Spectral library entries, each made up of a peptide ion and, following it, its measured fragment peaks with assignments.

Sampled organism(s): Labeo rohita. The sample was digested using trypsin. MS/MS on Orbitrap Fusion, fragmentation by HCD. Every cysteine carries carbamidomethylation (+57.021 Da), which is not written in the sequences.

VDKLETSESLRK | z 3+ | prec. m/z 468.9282
(129.101, 100) "y1-H2O",(173.472, 45),(503.327, 39) "y4",(719.398, 29) "y6",(820.442, 26) "y7",
(590.323, 24),(226.117, 24),(949.484, 23) "y8",(102.054, 21) "imm. E",(147.112, 20) "y1",
(632.366, 20) "y5",(653.348, 19) "y11(2+)",(1062.566, 19) "y9",(175.117, 18),(110.070, 17),
(130.085, 16) "y1-NH3",(595.836, 15) "y10(2+)",(244.127, 15),(559.294, 14),(136.075, 14),
(357.211, 13) "int. DKL",(344.188, 12),(691.359, 12),(307.682, 12) "y5-H2O(2+)",(215.137, 12),
(215.101, 11) "b2",(143.117, 11),(187.106, 10) "a2",(252.167, 10) "y4(2+)",(440.250, 10),
(531.790, 10) "y9(2+)",(101.070, 10),(492.255, 9),(457.275, 9),(209.091, 9),
(375.236, 9),(586.322, 8),(260.196, 8),(339.201, 8),(802.394, 8),
(243.135, 7),(216.096, 7),(585.320, 7) "b5",(360.203, 7) "y6(2+)",(169.097, 7),
(638.191, 7),(464.214, 7),(519.214, 6),(120.079, 6),(475.250, 6) "y8(2+)",
(129.065, 6),(410.732, 6),(313.151, 6),(171.076, 5),(416.296, 5) "y3",
(159.075, 5),(130.049, 5),(127.086, 5),(189.085, 5),(240.101, 5),
(155.080, 5),(184.860, 5),(131.081, 4),(246.686, 4)
Chance of being right: 99%

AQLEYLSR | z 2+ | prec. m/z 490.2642
(780.417, 100) "y6",(200.101, 50) "b2",(667.335, 42) "y5",(538.294, 34) "y4",(183.075, 30) "b2-NH3",
(891.448, 17) "y7-NH3",(175.117, 12) "y1",(136.074, 10) "imm. Y",(166.048, 8),(262.149, 8) "y2",
(375.232, 8) "y3",(445.737, 7) "y7-H2O(2+)",(120.080, 7),(243.132, 7) "int. LE",(197.127, 7),
(217.135, 7),(129.101, 6),(733.349, 6),(649.323, 6) "y5-H2O",(313.185, 6) "b3",
(215.137, 5) "int. LE-CO",(406.193, 4) "int. LEY",(473.235, 4),(155.080, 4),(173.463, 4),
(294.179, 4),(245.123, 3) "y2-NH3",(610.361, 3),(172.108, 3) "a2",(173.482, 3),
(732.345, 3),(147.112, 3),(102.054, 3) "imm. E",(110.070, 3),(808.378, 3),
(358.208, 3) "y3-NH3",(130.085, 3),(158.091, 3) "y1-NH3",(763.398, 3) "y6-NH3",(762.406, 3) "y6-H2O",
(143.117, 2),(521.269, 2) "y4-NH3",(433.245, 2),(157.132, 2),(225.121, 2) "int. LE-H2O",
(171.111, 2),(796.365, 2),(288.202, 2),(515.255, 2),(201.123, 2) "int. LS",
(481.732, 2),(354.163, 2),(214.153, 2),(129.065, 2),(472.739, 1),
(293.112, 1) "int. EY",(249.156, 1),(101.070, 1) "imm. Q",(265.116, 1) "int. EY-CO",(662.314, 1),
(532.263, 1),(156.075, 1),(104.052, 1),(919.443, 1)
Chance of being right: 99%

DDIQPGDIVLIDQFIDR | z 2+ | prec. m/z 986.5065
(1501.796, 100) "y13 iso1",(1500.794, 70) "y13",(173.473, 53),(1019.544, 38) "y8",(344.143, 34) "b3",
(793.377, 27) "y6",(1118.611, 26) "y9",(906.462, 23) "y7",(678.353, 21) "y5",(270.107, 19) "int. PGD",
(242.148, 18) "int. IQ",(806.425, 18) "y14-NH3(2+)",(231.060, 16) "b2",(751.403, 16),(383.190, 16) "int. PGDI",
(175.118, 15) "y1",(482.257, 15) "int. PGDIV",(1404.748, 13),(1232.701, 12) "y10 iso1",(355.195, 12),
(1231.693, 11) "y10",(805.929, 11) "y14-H2O(2+)",(595.340, 9) "int. PGDIVL",(316.149, 8) "a3",(472.201, 8) "b4",
(101.070, 8) "imm. Q",(494.221, 7),(361.170, 7),(750.904, 7) "y13(2+)",(290.144, 6) "y2",
(1403.734, 6) "y12",(381.139, 6),(593.287, 6),(403.230, 6) "y3",(550.297, 5) "y4",
(298.137, 5),(1347.727, 4) "y11 iso1",(1346.729, 4) "y11",(1612.837, 4),(1326.691, 4),
(1327.676, 3),(454.257, 3),(466.224, 3),(708.423, 3),(166.863, 3),
(1345.752, 3),(166.752, 3),(203.065, 2) "a2",(1159.616, 2),(361.122, 2),
(528.156, 2),(716.082, 2),(185.054, 2),(244.160, 2),(131.117, 2),
(159.090, 2),(133.588, 2),(128.225, 1),(121.804, 1),(105.761, 1),
(128.359, 1),(113.510, 1),(102.479, 1)
Chance of being right: 99%

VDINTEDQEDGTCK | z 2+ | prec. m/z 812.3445
(173.467, 100),(465.209, 72) "y4",(952.359, 72) "y8",(1081.401, 67) "y9",(215.101, 65) "b2",
(1182.447, 62) "y10",(1296.488, 57) "y11",(580.236, 48) "y5",(749.353, 43),(1279.468, 39) "y11-NH3",
(201.122, 36),(837.332, 35) "y7",(709.284, 34) "y6",(216.098, 33) "int. NT",(978.482, 28),
(307.141, 27) "y2",(228.132, 27) "int. IN",(187.106, 25) "a2",(129.101, 19) "y1-H2O",(328.185, 18) "b3",
(1063.388, 17) "y9-H2O",(147.112, 17) "y1",(820.310, 16) "y7-NH3",(1278.498, 16),(169.096, 16),
(696.788, 15),(954.356, 15),(639.738, 14) "y11-H2O(2+)",(175.119, 14),(442.226, 13) "b4",
(754.288, 13) "y13-NH3(2+)",(791.358, 13),(654.305, 13) "b6-H2O",(173.485, 12),(543.278, 12) "b5",
(343.158, 12) "int. DIN",(427.192, 11),(554.207, 11),(555.233, 11),(1064.408, 11),
(198.086, 10) "int. NT-H2O",(327.126, 10),(408.191, 10) "y3",(412.410, 10),(300.194, 9) "a3",
(242.104, 9),(116.109, 8),(127.086, 8),(135.963, 7),(162.433, 7),
(136.841, 7),(153.623, 6)
Chance of being right: 99%

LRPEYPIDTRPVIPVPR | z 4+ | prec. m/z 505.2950
(671.367, 100),(227.174, 73),(659.346, 61) "b5",(575.337, 61) "y10(2+)",(136.075, 55) "imm. Y",
(517.824, 55) "y9(2+)",(199.179, 52),(496.284, 49) "b4",(698.414, 46),(468.290, 44) "y4",
(680.404, 39) "y12(2+)",(784.449, 39),(811.497, 34),(627.377, 33),(173.470, 30),
(631.878, 29) "y11(2+)",(201.086, 29),(632.371, 28),(631.352, 28) "a5",(336.188, 27),
(173.091, 20),(129.101, 19),(272.170, 16) "y2",(385.254, 16),(498.336, 16),
(719.392, 15) "b12(2+)",(183.148, 14),(392.729, 13),(777.489, 13) "y7",(705.393, 13),
(453.939, 13) "y12(3+)",(314.169, 13),(120.080, 12),(253.164, 12) "b2-NH3",(316.179, 12),
(255.143, 11) "y2-NH3",(717.383, 11),(604.304, 11),(732.399, 11),(175.118, 10) "y1",
(603.321, 10),(159.091, 10),(267.148, 10),(490.239, 9),(234.648, 9) "y4(2+)",
(270.191, 8) "b2",(378.703, 8) "b6(2+)",(574.313, 7),(147.112, 7),(761.933, 7) "y13(2+)",
(621.331, 7) "b10(2+)",(508.249, 7),(895.460, 7),(527.351, 7),(494.260, 6),
(808.433, 6),(428.250, 6),(984.504, 6) "b8",(395.165, 6),(417.031, 6),
(157.133, 6),(197.127, 6),(185.127, 6),(626.418, 6)
Chance of being right: 99%